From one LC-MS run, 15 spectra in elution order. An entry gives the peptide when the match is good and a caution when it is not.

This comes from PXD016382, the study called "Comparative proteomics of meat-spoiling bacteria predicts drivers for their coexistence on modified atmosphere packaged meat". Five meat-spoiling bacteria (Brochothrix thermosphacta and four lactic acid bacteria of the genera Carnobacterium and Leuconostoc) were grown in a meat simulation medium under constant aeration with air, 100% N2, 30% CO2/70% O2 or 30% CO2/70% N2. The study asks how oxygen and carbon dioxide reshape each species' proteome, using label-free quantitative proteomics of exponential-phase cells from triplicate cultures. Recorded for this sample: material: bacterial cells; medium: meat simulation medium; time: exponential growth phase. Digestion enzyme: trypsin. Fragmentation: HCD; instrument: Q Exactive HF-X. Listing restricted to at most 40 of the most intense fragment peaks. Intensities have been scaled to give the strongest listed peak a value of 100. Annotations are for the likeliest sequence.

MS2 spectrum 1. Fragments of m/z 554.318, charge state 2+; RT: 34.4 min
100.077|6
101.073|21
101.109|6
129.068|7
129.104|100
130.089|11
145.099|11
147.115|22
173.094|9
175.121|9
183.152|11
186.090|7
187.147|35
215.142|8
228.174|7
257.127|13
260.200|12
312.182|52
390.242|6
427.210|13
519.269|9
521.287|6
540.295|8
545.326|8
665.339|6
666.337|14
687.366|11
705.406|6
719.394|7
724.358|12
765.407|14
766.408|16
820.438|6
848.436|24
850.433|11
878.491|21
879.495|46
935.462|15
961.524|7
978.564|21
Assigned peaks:
- 147.115: y1 +K
- 260.200: y2 +L
- 519.269: b4
- 719.394: b6 +SI
- 848.436: b7 +E
- 961.524: b8 +L
- 129.104: y1-H2O
- 130.089: y1-NH3
- 820.438: a7
- 101.073: imm Q
- 101.109: imm K
Interpretation: RYQASIELK
Chance of being right: 90%
Order not fixed by the main ion series: R1-A4, S5-I6

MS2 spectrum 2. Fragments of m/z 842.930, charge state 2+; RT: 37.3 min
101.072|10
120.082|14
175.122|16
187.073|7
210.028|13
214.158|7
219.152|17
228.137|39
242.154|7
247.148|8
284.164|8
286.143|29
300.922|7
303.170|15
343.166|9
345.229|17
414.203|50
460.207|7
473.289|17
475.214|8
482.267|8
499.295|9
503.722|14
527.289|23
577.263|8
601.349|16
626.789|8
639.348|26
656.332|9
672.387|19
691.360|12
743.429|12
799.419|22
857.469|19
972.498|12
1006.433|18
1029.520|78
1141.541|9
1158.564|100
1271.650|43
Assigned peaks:
- 175.122: y1 +R
- 345.229: y3 +GI
- 473.289: y4 +Q
- 601.349: y5 +Q
- 672.387: y6 +A
- 743.429: y7 +A
- 857.469: y8 +N
- 972.498: y9 +D
- 1029.520: y10 +G
- 1158.564: y11 +E
- 1271.650: y12 +I
- 187.073: b2 +AD
- 286.143: b3 +V
- 414.203: b4 +Q
- 527.289: b5 +I
- 656.332: b6 +E
- 1141.541: y11-NH3
- 691.360: y13-H2O^2
- 499.295: a5
- 214.158: QI-CO internal
- 228.137: VQ internal
- 242.154: QI internal
- 343.166: DVQ internal
- 101.072: imm Q
Interpretation: ADVQIEGDNAAQQGIR
Chance of being right: 99%
Order not fixed by the main ion series: A1-D2, G14-I15

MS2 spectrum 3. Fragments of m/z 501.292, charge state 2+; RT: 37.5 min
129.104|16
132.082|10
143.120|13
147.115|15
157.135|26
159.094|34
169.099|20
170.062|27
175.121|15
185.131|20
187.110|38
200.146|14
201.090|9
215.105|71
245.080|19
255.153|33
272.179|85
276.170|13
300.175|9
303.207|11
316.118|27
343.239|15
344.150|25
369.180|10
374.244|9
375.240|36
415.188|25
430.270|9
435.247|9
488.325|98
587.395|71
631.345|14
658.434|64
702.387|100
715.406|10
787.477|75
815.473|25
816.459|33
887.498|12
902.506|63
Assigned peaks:
- 175.121: y1 +R
- 276.170: y2 +T
- 375.240: y3 +V
- 488.325: y4 +I
- 587.395: y5 +V
- 658.434: y6 +A
- 787.477: y7 +E
- 902.506: y8 +D
- 215.105: b2 +VD
- 344.150: b3 +E
- 415.188: b4 +A
- 187.110: a2
- 201.090: EA internal
- 245.080: DE internal
- 316.118: DEA internal
Interpretation: VDEAVIVTR
Chance of being right: 99%
Order not fixed by the main ion series: none
Likely also present: IATGDISPVK, charge 2, m/z 500.79; its peaks: y1 147.115, b2 185.131, y3 343.239, y4 430.270, y7 715.406, y8 816.459, y9 887.498

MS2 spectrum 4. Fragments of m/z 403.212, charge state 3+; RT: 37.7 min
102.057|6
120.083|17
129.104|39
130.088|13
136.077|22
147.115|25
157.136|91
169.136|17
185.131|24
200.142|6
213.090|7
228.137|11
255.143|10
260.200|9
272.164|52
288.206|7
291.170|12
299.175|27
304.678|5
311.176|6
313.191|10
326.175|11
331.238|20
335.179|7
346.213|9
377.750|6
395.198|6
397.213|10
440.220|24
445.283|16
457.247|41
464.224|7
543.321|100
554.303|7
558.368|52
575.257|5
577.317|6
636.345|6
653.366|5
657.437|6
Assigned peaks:
- 147.115: y1 +K
- 335.179: y3 +GM
- 464.224: y4 +E
- 130.088: y1-NH3
- 575.257: y5-H2O
- 299.175: b5-H2O^2
- 120.083: imm F
Interpretation: LKFEPEEGMK
Chance of being right: 90%
Order not fixed by the main ion series: L1-E6, G8-M9

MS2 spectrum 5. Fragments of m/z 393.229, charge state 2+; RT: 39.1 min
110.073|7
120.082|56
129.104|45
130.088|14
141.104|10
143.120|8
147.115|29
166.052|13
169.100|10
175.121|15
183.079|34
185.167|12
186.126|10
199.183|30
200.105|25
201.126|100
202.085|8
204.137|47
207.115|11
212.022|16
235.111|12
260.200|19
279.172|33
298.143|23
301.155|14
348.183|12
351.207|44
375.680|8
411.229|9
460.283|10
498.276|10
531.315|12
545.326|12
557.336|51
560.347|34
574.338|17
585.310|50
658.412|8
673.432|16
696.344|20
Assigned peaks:
- 147.115: y1 +K
- 260.200: y2 +L
- 460.283: y4 +AE
- 557.336: y5 +P
- 279.172: y5^2
- 129.104: y1-H2O
- 130.088: y1-NH3
- 201.126: a2
- 298.143: PAE internal
- 411.229: IPAE internal
Interpretation: DIPAELK
Chance of being right: 95%
Order not fixed by the main ion series: D1-I2, A4-E5

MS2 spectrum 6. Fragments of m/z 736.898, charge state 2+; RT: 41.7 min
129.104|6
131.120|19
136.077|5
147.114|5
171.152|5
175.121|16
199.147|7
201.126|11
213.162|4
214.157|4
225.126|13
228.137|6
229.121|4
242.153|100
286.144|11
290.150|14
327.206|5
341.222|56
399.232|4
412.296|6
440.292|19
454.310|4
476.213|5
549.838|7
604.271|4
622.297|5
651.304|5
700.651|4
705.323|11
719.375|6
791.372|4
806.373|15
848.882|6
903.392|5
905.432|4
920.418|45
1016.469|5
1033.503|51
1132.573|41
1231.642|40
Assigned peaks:
- 175.121: y1 +R
- 290.150: y2 +D
- 476.213: y4 +AD
- 604.271: y5 +Q
- 705.323: y6 +T
- 806.373: y7 +T
- 920.418: y8 +N
- 1033.503: y9 +I
- 1132.573: y10 +V
- 1231.642: y11 +V
- 242.153: b2 +LQ
- 341.222: b3 +V
- 440.292: b4 +V
- 903.392: y8-NH3
- 1016.469: y9-NH3
- 225.126: b2-NH3
- 214.157: a2
- 412.296: a4
- 171.152: VV-CO internal
- 199.147: VV internal
- 213.162: VI internal
- 228.137: QV internal
- 327.206: QVV internal
Interpretation: LQVVINTTQADDR
Chance of being right: 99%
Order not fixed by the main ion series: L1-Q2, A10-D11

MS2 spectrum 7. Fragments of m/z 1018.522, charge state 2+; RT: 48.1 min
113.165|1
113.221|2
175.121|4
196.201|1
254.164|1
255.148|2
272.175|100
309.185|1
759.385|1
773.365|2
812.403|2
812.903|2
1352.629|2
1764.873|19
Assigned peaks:
- 175.121: y1 +R
- 272.175: y2 +P
- 759.385: y7
- 812.403: y14^2
- 1764.873: b16
- 254.164: y2-H2O
- 255.148: y2-NH3
- 812.903: y14^2 M+1
Interpretation: LIADIYTSDREPFAGDPR
Chance of being right: 60%
Runners-up: something else (40%)

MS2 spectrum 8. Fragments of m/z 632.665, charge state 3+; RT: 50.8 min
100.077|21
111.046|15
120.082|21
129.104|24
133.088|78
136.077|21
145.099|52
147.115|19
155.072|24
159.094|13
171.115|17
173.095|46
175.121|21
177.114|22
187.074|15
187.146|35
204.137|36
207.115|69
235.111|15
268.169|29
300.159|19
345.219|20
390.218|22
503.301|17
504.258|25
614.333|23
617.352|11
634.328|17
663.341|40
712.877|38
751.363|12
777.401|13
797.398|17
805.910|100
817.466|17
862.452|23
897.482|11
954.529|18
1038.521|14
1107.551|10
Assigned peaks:
- 147.115: y1 +K
- 204.137: y2 +G
- 390.218: y3 +W
- 504.258: y4 +N
- 617.352: y5 +I
- 817.466: y7 +SL
- 954.529: y8 +H
- 663.341: y12^2
- 712.877: y13^2 +V
- 777.401: y14^2 +E
- 805.910: y15^2 +G
- 862.452: y16^2 +I
- 173.095: b2 +AT
- 129.104: y1-H2O
- 797.398: y15-NH3^2
- 268.169: b3-H2O
- 145.099: a2
- 171.115: IG internal
- 187.074: GE internal
- 300.159: IGE internal
- 159.094: imm W
Interpretation: ATIGEVGNAEHSLINWGK
Chance of being right: 99%
Order not fixed by the main ion series: A1-T2, G7-E10, S12-L13

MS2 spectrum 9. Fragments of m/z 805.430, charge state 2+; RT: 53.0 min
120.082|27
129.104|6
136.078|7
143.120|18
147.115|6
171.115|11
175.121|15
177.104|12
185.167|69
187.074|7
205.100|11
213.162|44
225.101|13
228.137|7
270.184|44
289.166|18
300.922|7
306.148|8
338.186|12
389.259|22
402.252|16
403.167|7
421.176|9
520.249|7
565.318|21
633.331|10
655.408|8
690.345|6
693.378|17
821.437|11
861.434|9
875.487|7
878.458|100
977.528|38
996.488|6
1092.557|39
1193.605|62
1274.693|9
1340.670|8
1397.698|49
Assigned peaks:
- 175.121: y1 +R
- 289.166: y2 +N
- 402.252: y3 +L
- 565.318: y4 +Y
- 693.378: y5 +Q
- 821.437: y6 +Q
- 878.458: y7 +G
- 977.528: y8 +V
- 1092.557: y9 +D
- 1193.605: y10 +T
- 1340.670: y11 +F
- 1397.698: y12 +G
- 213.162: b2 +VL
- 270.184: b3 +G
- 633.331: b6 +FTD
- 861.434: y7-NH3
- 690.345: y12-H2O^2
- 185.167: a2
- 143.120: LG-CO internal
- 171.115: LG internal
- 177.104: GF-CO internal
- 205.100: GF internal
- 228.137: LN internal
- 306.148: GFT internal
- 421.176: GFTD internal
- 120.082: imm F
- 136.078: imm Y
Interpretation: VLGFTDVGQQYLNR
Chance of being right: 99%
Order not fixed by the main ion series: V1-L2

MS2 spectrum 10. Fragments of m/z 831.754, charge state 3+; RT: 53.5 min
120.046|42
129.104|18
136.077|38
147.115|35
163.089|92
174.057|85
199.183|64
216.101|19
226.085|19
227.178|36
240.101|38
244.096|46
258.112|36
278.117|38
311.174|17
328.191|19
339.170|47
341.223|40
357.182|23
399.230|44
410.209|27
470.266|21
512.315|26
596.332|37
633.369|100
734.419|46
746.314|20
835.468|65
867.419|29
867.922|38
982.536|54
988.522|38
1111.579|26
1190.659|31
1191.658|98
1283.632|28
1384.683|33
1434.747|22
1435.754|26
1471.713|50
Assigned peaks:
- 147.115: y1 +K
- 258.112: b2 +EQ
- 357.182: b3 +V
- 240.101: b2-H2O
- 339.170: b3-H2O
- 410.209: b4-H2O
- 136.077: imm Y
Interpretation: EQVAVDLNVIM(ox)AYGNNAHDIYK
Chance of being right: 60%
Runners-up: something else (40%)

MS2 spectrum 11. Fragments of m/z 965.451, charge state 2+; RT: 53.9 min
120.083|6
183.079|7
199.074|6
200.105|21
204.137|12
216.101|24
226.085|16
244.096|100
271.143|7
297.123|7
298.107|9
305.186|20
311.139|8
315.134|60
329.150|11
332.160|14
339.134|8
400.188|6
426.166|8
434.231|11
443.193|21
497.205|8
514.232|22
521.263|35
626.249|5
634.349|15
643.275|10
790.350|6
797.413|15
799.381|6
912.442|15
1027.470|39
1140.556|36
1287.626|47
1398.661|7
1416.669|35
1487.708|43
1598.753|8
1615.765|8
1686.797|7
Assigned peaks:
- 204.137: y2 +GK
- 305.186: y3 +T
- 434.231: y4 +E
- 521.263: y5 +S
- 634.349: y6 +L
- 797.413: y7 +Y
- 912.442: y8 +D
- 1027.470: y9 +D
- 1140.556: y10 +L
- 1287.626: y11 +F
- 1416.669: y12 +E
- 1487.708: y13 +A
- 1615.765: y14 +Q
- 1686.797: y15 +A
- 244.096: b2 +NE
- 315.134: b3 +A
- 443.193: b4 +Q
- 514.232: b5 +A
- 643.275: b6 +E
- 790.350: b7 +F
- 1398.661: y12-H2O
- 1598.753: y14-NH3
- 799.381: y14-H2O^2
- 226.085: b2-H2O
- 297.123: b3-H2O
- 298.107: b3-NH3
- 426.166: b4-NH3
- 497.205: b5-NH3
- 626.249: b6-NH3
- 216.101: a2
- 200.105: AQ internal
- 271.143: AQA internal
- 311.139: EAQ-H2O internal
- 329.150: EAQ internal
- 400.188: EAQA internal
- 120.083: imm F
Interpretation: NEAQAEFLDDYLSETGK
Chance of being right: 99%
Order not fixed by the main ion series: N1-E2, G16-K17

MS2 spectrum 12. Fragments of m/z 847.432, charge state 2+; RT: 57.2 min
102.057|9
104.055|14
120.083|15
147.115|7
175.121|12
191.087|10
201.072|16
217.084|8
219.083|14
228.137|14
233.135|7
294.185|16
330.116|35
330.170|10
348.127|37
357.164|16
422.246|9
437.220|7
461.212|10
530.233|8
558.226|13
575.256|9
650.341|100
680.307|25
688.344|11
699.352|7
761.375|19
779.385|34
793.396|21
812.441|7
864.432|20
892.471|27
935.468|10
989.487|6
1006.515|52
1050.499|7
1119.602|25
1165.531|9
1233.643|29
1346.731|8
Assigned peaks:
- 147.115: y1 +K
- 294.185: y2 +F
- 422.246: y3 +Q
- 650.341: y5 +PM
- 779.385: y6 +E
- 892.471: y7 +I
- 1006.515: y8 +N
- 1119.602: y9 +L
- 1233.643: y10 +N
- 1346.731: y11 +L
- 219.083: b2 +MS
- 348.127: b3 +E
- 461.212: b4 +L
- 575.256: b5 +N
- 688.344: b6 +L
- 761.375: y6-H2O
- 989.487: y8-NH3
- 201.072: b2-H2O
- 330.116: b3-H2O
- 558.226: b5-NH3
- 191.087: a2
- 217.084: SE internal
- 228.137: LN internal
- 330.170: SEL internal
- 357.164: PMQ internal
- 102.057: imm E
- 104.055: imm M
- 120.083: imm F
Interpretation: MSELNLNIEPMQFK
Chance of being right: 99%
Order not fixed by the main ion series: M1-S2, P10-M11
Likely also present: EGVYHIINFTAEDDAAINEFDR, charge 3, m/z 847.07; its peaks: y1 175.121, y3 437.220, y5 680.307, b6 699.352, y6 793.396, b7 812.441, y7 864.432, y8 935.468, y9 1050.499, y10 1165.531

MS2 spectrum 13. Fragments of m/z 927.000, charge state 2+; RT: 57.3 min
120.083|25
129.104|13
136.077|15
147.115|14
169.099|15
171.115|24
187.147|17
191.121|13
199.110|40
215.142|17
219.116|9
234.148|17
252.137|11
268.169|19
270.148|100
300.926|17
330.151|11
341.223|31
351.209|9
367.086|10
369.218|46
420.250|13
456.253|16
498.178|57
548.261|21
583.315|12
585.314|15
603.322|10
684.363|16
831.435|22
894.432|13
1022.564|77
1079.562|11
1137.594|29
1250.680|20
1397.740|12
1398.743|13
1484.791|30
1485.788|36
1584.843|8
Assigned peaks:
- 147.115: y1 +K
- 234.148: y2 +S
- 420.250: y4 +SV
- 583.315: y5 +Y
- 684.363: y6 +T
- 1022.564: y9 +PQL
- 1137.594: y10 +D
- 1250.680: y11 +L
- 1397.740: y12 +F
- 1484.791: y13 +S
- 199.110: b2 +TP
- 270.148: b3 +A
- 369.218: b4 +V
- 456.253: b5 +S
- 603.322: b6 +F
- 831.435: b8 +LD
- 129.104: y1-H2O
- 252.137: b3-H2O
- 351.209: b4-H2O
- 585.314: b6-H2O
- 171.115: a2
- 341.223: a4
- 169.099: PA internal
- 187.147: LT-CO internal
- 215.142: LT internal
- 268.169: PAV internal
- 120.083: imm F
- 136.077: imm Y
- 1398.743: y12 M+1
- 1485.788: y13 M+1
Interpretation: TPAVSFLDPQLTYSVSK
Chance of being right: 99%
Order not fixed by the main ion series: T1-P2, P9-L11, S14-V15

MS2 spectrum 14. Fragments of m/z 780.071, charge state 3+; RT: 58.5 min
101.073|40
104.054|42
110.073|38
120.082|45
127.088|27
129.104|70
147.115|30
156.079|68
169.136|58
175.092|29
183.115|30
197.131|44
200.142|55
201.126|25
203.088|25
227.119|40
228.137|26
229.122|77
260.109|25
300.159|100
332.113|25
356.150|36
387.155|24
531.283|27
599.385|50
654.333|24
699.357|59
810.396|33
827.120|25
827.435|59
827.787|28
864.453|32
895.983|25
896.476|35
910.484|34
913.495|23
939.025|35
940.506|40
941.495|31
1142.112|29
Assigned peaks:
- 147.115: y1 +K
- 531.283: y5
- 939.025: y17^2
- 129.104: y1-H2O
- 104.054: imm M
- 110.073: imm H
- 120.082: imm F
Interpretation: TNDMPTVNFPVIIHDIPEGTK
Chance of being right: 60%
Runners-up: something else (40%)

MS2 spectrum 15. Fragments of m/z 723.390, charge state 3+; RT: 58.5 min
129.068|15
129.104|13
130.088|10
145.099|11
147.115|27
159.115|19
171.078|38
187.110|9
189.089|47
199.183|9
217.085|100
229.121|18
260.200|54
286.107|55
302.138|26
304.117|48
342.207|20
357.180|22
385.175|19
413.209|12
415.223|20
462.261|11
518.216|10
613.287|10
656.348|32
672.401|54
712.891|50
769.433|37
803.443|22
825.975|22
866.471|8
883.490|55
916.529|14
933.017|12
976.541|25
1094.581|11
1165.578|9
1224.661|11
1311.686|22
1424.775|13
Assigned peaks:
- 147.115: y1 +K
- 260.200: y2 +I
- 462.261: y4 +SD
- 672.401: y6 +PL
- 803.443: y7 +M
- 916.529: y8 +L
- 1224.661: y11 +GNH
- 1311.686: y12 +S
- 656.348: y12^2
- 1424.775: y13 +I
- 712.891: y13^2
- 769.433: y14^2 +I
- 825.975: y15^2 +L
- 883.490: y16^2 +D
- 933.017: y17^2 +V
- 976.541: y18^2 +S
- 217.085: b2 +TD
- 304.117: b3 +S
- 518.216: b5 +VD
- 129.104: y1-H2O
- 130.088: y1-NH3
- 286.107: b3-H2O
- 385.175: b4-H2O
- 613.287: b6-H2O
- 189.089: a2
- 159.115: SV-CO internal
- 187.110: SV internal
- 229.121: DL internal
- 302.138: DSV internal
- 342.207: DLI internal
- 413.209: PLSD internal
- 415.223: SVDL internal
Interpretation: TDSVDLIISGNHLMPLSDIK
Chance of being right: 99%
Order not fixed by the main ion series: T1-D2, G10-H12, P15-L16, S17-D18